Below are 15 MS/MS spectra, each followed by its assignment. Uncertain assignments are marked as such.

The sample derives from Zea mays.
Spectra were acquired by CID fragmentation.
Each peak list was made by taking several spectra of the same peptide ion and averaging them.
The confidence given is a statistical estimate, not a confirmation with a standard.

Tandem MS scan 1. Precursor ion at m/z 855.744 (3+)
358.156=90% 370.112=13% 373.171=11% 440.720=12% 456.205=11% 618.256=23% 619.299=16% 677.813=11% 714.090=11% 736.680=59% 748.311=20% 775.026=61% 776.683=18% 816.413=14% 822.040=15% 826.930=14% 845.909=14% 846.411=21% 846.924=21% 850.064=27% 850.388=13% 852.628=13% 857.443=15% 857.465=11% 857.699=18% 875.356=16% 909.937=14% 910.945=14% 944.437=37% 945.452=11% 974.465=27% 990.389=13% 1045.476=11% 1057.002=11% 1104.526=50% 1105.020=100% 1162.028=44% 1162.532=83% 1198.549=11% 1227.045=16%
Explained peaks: {"748.311": "y6", "944.437": "y8", "845.909": "y14 2+", "909.937": "y15 2+", "974.465": "y16 2+", "1104.526": "y18 2+", "736.680": "y18 3+", "1162.028": "y19 2+", "775.026": "y19 3+", "358.156": "b3", "618.256": "b5", "875.356": "b7", "990.389": "b8", "1198.549": "b10-H2O", "850.064": "prec-NH3 3+", "846.411": "y14 2+ M+1", "846.924": "y14 2+ M+2", "850.388": "prec-NH3 3+ M+1", "945.452": "y8 M+1", "1105.020": "y18 2+ M+1", "1162.532": "y19 2+ M+1"}
Match: LEDPYEQDIINYKPVPDM[+15.9949]VDR, probable
Formula: C113H173N27O39S | Intensity explained: 75%

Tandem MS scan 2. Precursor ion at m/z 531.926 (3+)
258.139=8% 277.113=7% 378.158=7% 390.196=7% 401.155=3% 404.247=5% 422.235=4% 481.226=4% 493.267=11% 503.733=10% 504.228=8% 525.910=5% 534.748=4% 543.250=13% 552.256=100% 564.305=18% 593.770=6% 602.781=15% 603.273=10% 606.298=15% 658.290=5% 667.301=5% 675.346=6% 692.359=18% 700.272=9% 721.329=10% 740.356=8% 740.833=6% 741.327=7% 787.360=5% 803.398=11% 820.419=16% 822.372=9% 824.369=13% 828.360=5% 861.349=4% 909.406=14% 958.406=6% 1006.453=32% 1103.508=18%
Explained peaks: {"404.247": "y3", "606.298": "y5", "721.329": "y6", "822.372": "y7", "909.406": "y8", "1006.453": "y9", "503.733": "y9 2+", "1103.508": "y10", "552.256": "y10 2+", "602.781": "y11 2+", "667.301": "y12 2+", "740.833": "y13 2+", "390.196": "b3", "258.139": "y2-H2O", "543.250": "y10-H2O 2+", "593.770": "y11-H2O 2+", "658.290": "y12-H2O 2+", "525.910": "prec-H2O 3+", "277.113": "int FE", "378.158": "int FET", "401.155": "int PSTD", "504.228": "y9 2+ M+1", "603.273": "y11 2+ M+1", "741.327": "y13 2+ M+1"}
Match: IFETPPSTDSDKEK, secure
Formula: C69H108N16O27 | Intensity explained: 70%

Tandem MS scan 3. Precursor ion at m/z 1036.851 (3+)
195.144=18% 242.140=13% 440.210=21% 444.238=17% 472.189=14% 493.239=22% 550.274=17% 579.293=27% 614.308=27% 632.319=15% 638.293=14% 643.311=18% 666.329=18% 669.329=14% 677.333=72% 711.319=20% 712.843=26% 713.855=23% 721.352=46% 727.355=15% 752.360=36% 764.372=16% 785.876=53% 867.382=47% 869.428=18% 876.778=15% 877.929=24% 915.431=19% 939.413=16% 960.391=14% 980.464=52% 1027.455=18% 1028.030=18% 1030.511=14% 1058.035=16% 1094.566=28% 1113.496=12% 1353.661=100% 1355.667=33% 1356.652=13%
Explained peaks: {"666.329": "y6", "1094.566": "y10", "632.319": "b7", "915.431": "b10", "444.238": "y4-H2O", "669.329": "y12-NH3 2+", "614.308": "b7-H2O"}
Match: ITATASSPADLAGADVELAPYLLDSFGN[+0.9840]ATR, uncertain

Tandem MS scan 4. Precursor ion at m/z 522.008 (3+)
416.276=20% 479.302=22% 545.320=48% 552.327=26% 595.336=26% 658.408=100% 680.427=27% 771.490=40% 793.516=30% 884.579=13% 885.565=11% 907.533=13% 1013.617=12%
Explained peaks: {"416.276": "y4", "545.320": "y5", "658.408": "y6", "771.490": "y7", "884.579": "y8", "1013.617": "y9", "680.427": "b6", "793.516": "b7", "552.327": "int PLVEL"}
Match: IKPLVELLLELGVK, probable
Formula: C75H134N16O19 | Intensity explained: 81%

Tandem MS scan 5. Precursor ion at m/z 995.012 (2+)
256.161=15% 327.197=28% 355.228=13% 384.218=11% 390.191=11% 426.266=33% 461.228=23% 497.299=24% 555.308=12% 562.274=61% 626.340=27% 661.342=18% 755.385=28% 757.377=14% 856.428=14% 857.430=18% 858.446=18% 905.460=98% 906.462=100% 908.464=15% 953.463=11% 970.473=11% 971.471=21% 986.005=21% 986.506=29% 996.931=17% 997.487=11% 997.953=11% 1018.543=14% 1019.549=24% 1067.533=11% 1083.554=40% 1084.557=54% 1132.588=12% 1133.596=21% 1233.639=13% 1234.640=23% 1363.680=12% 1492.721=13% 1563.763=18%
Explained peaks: {"390.191": "y3", "461.228": "y4", "562.274": "y5", "661.342": "y6", "905.460": "y8", "1018.543": "y9", "1133.596": "y10", "1234.640": "y11", "1363.680": "y12", "1492.721": "y13", "1563.763": "y14", "256.161": "b3", "327.197": "b4", "426.266": "b5", "497.299": "b6", "626.340": "b7", "755.385": "b8", "856.428": "b9", "971.471": "b10", "1084.557": "b11", "953.463": "b10-H2O", "1067.533": "b11-NH3", "986.005": "prec-H2O 2+", "986.506": "prec-NH3 2+", "906.462": "y8 M+1"}
Match: IAAAVAEETN[+0.9840]LPFVTAENK, secure
Formula: C88H141N21O31 | Intensity explained: 75%

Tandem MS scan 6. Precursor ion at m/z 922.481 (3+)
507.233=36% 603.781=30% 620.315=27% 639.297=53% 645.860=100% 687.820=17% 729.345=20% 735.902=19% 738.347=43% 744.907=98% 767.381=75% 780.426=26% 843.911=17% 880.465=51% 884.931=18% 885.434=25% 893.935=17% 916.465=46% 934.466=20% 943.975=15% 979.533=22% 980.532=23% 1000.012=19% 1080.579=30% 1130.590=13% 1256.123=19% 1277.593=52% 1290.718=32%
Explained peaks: {"507.233": "y5", "620.315": "y6", "767.381": "y7", "880.465": "y8", "979.533": "y9", "1080.579": "y10", "1290.718": "y12", "645.860": "y12 2+", "744.907": "y14 2+", "780.426": "y15 2+", "603.781": "b11 2+", "1277.593": "b12", "639.297": "b12 2+", "687.820": "b13 2+", "738.347": "b14 2+", "893.935": "b17 2+", "1000.012": "b19 2+", "735.902": "y14-H2O 2+", "884.931": "b17-H2O 2+", "934.466": "b18-H2O 2+", "916.465": "prec-H2O 3+", "885.434": "b17-H2O 2+ M+1", "980.532": "y9 M+1"}
Match: GVVTWWHN[+0.9840]GPAAPTPLTVLFLGDTSK, probable
Formula: C130H193N31O36 | Intensity explained: 91%

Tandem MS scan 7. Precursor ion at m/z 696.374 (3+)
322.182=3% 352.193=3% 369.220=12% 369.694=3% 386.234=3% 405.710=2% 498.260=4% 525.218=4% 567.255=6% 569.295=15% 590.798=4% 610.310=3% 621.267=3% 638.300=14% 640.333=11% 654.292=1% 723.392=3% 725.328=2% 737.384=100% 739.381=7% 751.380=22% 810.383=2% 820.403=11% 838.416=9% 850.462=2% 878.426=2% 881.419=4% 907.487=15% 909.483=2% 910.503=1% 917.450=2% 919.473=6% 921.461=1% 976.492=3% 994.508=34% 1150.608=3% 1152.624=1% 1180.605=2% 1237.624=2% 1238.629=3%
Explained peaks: {"369.220": "y3", "498.260": "y4", "569.295": "y5", "640.333": "y6", "737.384": "y7", "850.462": "y8", "907.487": "y9", "1150.608": "y12", "322.182": "b3", "567.255": "b5", "638.300": "b6", "751.380": "b7", "838.416": "b8", "994.508": "b10", "1180.605": "b12", "590.798": "b12 2+", "1237.624": "b13", "352.193": "y3-NH3", "621.267": "b6-NH3", "820.403": "b8-H2O", "919.473": "b9-H2O", "976.492": "b10-H2O", "610.310": "b13-H2O 2+", "723.392": "a7", "1238.629": "b13 M+1"}
Match: IAHNMAISVGVSGLPAAEPPR, secure
Formula: C91H151N27O27S | Intensity explained: 89%

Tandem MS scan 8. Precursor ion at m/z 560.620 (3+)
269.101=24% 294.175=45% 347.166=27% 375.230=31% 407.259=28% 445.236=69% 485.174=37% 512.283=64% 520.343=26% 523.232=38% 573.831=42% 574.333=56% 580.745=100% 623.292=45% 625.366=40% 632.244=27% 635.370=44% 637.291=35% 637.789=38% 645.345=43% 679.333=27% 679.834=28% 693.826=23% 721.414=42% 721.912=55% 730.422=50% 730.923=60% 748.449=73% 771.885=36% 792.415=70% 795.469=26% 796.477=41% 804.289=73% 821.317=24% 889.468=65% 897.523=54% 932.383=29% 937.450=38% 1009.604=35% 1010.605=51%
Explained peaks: {"294.175": "y2", "407.259": "y3", "520.343": "y4", "635.370": "y5", "748.449": "y6", "771.885": "y13 2+", "269.101": "b2", "485.174": "b4", "632.244": "b5", "804.289": "b7", "932.383": "b8", "523.232": "b9 2+", "580.745": "b10 2+", "637.291": "b11 2+", "693.826": "b12 2+", "637.789": "b11 2+ M+1"}
Match: HMDTFGDKLDILFK, secure
Formula: C77H118N18O22S | Intensity explained: 38%

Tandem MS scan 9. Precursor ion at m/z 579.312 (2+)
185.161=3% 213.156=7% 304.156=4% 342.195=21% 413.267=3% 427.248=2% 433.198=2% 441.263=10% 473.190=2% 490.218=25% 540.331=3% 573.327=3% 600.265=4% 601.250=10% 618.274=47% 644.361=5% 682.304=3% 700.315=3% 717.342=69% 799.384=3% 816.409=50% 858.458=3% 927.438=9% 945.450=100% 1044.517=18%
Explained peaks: {"304.156": "y2", "433.198": "y3", "490.218": "y4", "618.274": "y5", "717.342": "y6", "816.409": "y7", "945.450": "y8", "1044.517": "y9", "213.156": "b2", "342.195": "b3", "441.263": "b4", "540.331": "b5", "473.190": "y4-NH3", "600.265": "y5-H2O", "601.250": "y5-NH3", "700.315": "y6-NH3", "799.384": "y7-NH3", "927.438": "y8-H2O", "185.161": "a2", "413.267": "a4", "427.248": "int VEVV"}
Match: IVEVVQGEER, secure
Formula: C49H84N14O18 | Intensity explained: 97%

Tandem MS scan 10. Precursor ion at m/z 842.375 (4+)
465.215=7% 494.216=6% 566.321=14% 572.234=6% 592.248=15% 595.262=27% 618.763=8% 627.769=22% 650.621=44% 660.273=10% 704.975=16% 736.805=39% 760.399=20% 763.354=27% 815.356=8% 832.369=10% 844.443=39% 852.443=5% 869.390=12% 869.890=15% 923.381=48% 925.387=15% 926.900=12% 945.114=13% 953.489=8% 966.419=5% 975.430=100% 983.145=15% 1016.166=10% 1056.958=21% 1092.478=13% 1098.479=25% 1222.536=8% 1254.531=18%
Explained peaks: {"852.443": "y7", "953.489": "y8", "869.390": "y15 2+", "926.900": "y16 2+", "975.430": "y17 2+", "650.621": "y17 3+", "1056.958": "y18 2+", "704.975": "y18 3+", "1092.478": "y19 2+", "1222.536": "y21 2+", "494.216": "b4", "595.262": "b5", "763.354": "b7", "923.381": "b8", "592.248": "b10 2+", "1254.531": "b11", "627.769": "b11 2+", "832.369": "y14-NH3 2+", "966.419": "y17-H2O 2+", "618.763": "b11-H2O 2+", "660.273": "int PAC[+57.0215]PYA", "869.890": "y15 2+ M+1"}
Match: KDSYTPAC[+57.0215]PYAYPDGGESWHMTGHLC[+57.0215]IPR, probable
Formula: C148H212N40O45S3 | Intensity explained: 68%

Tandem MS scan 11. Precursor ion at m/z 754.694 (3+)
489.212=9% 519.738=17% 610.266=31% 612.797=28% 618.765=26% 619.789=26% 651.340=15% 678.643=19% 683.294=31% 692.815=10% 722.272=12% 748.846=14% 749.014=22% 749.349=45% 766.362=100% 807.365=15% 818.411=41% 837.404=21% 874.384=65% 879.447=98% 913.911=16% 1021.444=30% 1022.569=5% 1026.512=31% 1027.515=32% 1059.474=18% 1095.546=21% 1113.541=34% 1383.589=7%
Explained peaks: {"651.340": "y5", "766.362": "y6", "879.447": "y7", "1026.512": "y8", "1113.541": "y9", "874.384": "b9", "1021.444": "b10", "618.765": "b12 2+", "1383.589": "b13", "748.846": "b14 2+", "749.349": "y6-NH3", "1095.546": "y9-H2O", "612.797": "y10-NH3 2+", "610.266": "b12-NH3 2+", "683.294": "b13-H2O 2+", "749.014": "prec-NH3 3+", "1027.515": "y8 M+1"}
Match: KVNSSEDGGFQSFLDNVQYK, probable
Formula: C99H148N26O35 | Intensity explained: 75%

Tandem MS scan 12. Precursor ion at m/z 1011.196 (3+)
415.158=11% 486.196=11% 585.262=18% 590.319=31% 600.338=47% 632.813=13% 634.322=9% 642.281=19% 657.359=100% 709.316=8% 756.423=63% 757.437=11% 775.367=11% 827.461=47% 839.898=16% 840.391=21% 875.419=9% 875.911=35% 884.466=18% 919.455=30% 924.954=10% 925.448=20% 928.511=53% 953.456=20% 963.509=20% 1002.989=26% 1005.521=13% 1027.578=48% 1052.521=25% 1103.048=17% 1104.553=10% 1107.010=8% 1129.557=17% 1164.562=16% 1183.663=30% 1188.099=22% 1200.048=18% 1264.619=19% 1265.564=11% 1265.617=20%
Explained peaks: {"600.338": "y6", "657.359": "y7", "756.423": "y8", "827.461": "y9", "928.511": "y10", "1027.578": "y11", "1183.663": "y13", "884.466": "y19 2+", "590.319": "b6", "919.455": "b9", "1264.619": "b12", "632.813": "b12 2+", "775.367": "b15 2+", "839.898": "b16 2+", "875.419": "b17 2+", "924.954": "b18 2+", "953.456": "b19 2+", "1002.989": "b20 2+", "1052.521": "b21 2+", "1103.048": "b22 2+", "1188.099": "b24 2+", "1164.562": "y24-NH3 2+", "1129.557": "b23-H2O 2+", "1005.521": "prec-NH3 3+", "415.158": "int PGME", "486.196": "int PGMEA", "585.262": "int PGMEAV", "757.437": "y8 M+1", "840.391": "b16 2+ M+1", "925.448": "b18 2+ M+1", "1265.617": "b12 M+1"}
Match: KGVYAAPTMPFTPGMEAVGVVTAVGPGLTGR, probable
Formula: C136H219N35O39S2 | Intensity explained: 85%

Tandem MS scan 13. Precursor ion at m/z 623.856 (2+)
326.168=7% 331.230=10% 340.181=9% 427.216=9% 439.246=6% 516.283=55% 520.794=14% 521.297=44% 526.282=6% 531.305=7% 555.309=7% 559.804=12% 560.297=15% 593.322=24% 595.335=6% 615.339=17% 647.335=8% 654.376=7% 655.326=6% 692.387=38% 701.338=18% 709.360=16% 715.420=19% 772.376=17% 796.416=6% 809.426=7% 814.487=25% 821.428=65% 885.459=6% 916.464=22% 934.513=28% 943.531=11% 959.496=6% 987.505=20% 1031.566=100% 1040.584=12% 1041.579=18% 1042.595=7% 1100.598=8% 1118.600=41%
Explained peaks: {"331.230": "y3", "593.322": "y5", "692.387": "y6", "821.428": "y7", "934.513": "y8", "1031.566": "y9", "516.283": "y9 2+", "1118.600": "y10", "559.804": "y10 2+", "555.309": "b5", "654.376": "b6", "916.464": "b8", "987.505": "b9", "1100.598": "b10", "959.496": "a9", "615.339": "prec-NH3 2+", "340.181": "int PLE", "427.216": "int SPLE", "439.246": "int PLEV", "701.338": "int PLEVFD", "560.297": "y10 2+ M+1"}
Match: KSPLEVFDALK, secure
Formula: C58H95N13O17 | Intensity explained: 68%

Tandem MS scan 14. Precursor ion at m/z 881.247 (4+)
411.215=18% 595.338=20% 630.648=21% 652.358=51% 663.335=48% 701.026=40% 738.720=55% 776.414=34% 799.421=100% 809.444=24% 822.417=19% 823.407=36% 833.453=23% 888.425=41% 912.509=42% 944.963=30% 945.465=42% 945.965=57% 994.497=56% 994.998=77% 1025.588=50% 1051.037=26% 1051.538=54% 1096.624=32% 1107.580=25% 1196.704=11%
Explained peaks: {"411.215": "y3", "595.338": "y5", "652.358": "y6", "799.421": "y7", "912.509": "y8", "1025.588": "y9", "1096.624": "y10", "888.425": "b15 2+", "944.963": "b16 2+", "994.497": "b17 2+", "663.335": "b17 3+", "1051.037": "b18 2+", "701.026": "b18 3+", "1107.580": "b19 2+", "738.720": "b19 3+", "776.414": "b20 3+", "809.444": "b21 3+", "945.465": "b16 2+ M+1", "945.965": "b16 2+ M+2", "994.998": "b17 2+ M+1", "1051.538": "b18 2+ M+1"}
Match: GYHLDTSPYRPMLIMIVLLLVAILFGALYTK, probable
Formula: C169H269N37O40S2 | Intensity explained: 89%

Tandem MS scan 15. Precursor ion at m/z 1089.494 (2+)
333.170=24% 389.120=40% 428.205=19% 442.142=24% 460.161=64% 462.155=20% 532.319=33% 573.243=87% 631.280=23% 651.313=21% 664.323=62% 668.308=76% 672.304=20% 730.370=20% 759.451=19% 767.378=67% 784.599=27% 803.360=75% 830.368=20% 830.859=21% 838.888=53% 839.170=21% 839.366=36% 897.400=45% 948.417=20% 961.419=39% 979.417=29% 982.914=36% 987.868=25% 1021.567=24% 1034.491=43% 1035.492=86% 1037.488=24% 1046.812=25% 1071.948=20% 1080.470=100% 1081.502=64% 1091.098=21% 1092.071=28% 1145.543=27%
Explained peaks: {"333.170": "y3", "668.308": "y6", "767.378": "y7", "1035.492": "y9", "803.360": "y14 2+", "838.888": "y15 2+", "573.243": "b6", "830.368": "y15-NH3 2+", "1080.470": "prec-H2O 2+", "389.120": "int TGDD", "830.859": "y15-NH3 2+ M+1"}
Match: ITGDDAPGETWHMVFSTEGK, probable
Formula: C95H140N24O33S | Intensity explained: 42%